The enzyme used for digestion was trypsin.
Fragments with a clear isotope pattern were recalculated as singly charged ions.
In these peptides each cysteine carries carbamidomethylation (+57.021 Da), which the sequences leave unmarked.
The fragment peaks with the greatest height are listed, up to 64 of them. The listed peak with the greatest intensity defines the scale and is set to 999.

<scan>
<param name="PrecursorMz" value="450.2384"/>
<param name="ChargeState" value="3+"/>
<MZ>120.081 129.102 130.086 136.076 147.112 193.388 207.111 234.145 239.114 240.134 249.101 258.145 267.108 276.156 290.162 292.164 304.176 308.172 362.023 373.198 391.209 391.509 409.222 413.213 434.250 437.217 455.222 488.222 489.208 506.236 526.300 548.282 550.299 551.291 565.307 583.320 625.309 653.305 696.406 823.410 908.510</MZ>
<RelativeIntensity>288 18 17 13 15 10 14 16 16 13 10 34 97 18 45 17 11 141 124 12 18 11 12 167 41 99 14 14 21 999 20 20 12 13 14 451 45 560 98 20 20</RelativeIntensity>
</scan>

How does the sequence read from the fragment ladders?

With a charge of 3+, the precursor at m/z 450.2384 amounts to 1347.693 Da as a neutral molecule.

Beginning at water plus a proton (19.018), read the y ions from the C-terminus:
y1 147.112: +128.094 = K
y2 276.156: +129.044 = E
y3 413.213: +137.057 = H
y4 526.300: +113.087 = L/I
y5 583.320: +57.020 = G
y6 696.406: +113.086 = L/I
What remains between the final y ion and the whole peptide (MH+)? 652.29 = a gap, not read here

With a proton (1.007) as the starting point, the b ladder from the N-terminus reads:
b2 304.176: +303.169 = a gap that fits F + R (order open)
b3 391.209: +87.033 = S
b4 506.236: +115.027 = D
b5 653.305: +147.069 = F
b7 823.410: +170.105 = a gap that fits A + V, or G + L/I (order open)

So far the sequence reads (303.169 Da)SDFLGLHEK, with masses in place of the unread parts. Each L may be isoleucine.

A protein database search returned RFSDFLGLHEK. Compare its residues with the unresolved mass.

The gap of 303.169 is RF, calculated 303.170.
The whole peptide comes to 1347.694 Da, against 1347.693 measured.

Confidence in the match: almost certain
Marked peaks: 120.081 (immonium F), 129.102 (y1-H2O), 130.086 (y1-NH3), 147.112 (y1), 207.111 (y3 2+), 239.114 (HE-CO internal), 258.145 (y2-H2O), 267.108 (HE internal), 276.156 (y2), 292.164 (y5 2+), 304.176 (b2), 308.172 (GLH internal), 373.198 (b3-H2O), 391.209 (b3), 413.213 (y3), 437.217 (GLHE internal), 488.222 (b4-H2O), 489.208 (b4-NH3), 506.236 (b4), 526.300 (y4), 565.307 (y5-H2O), 583.320 (y5), 625.309 (a5), 653.305 (b5), 696.406 (y6), 823.410 (b7)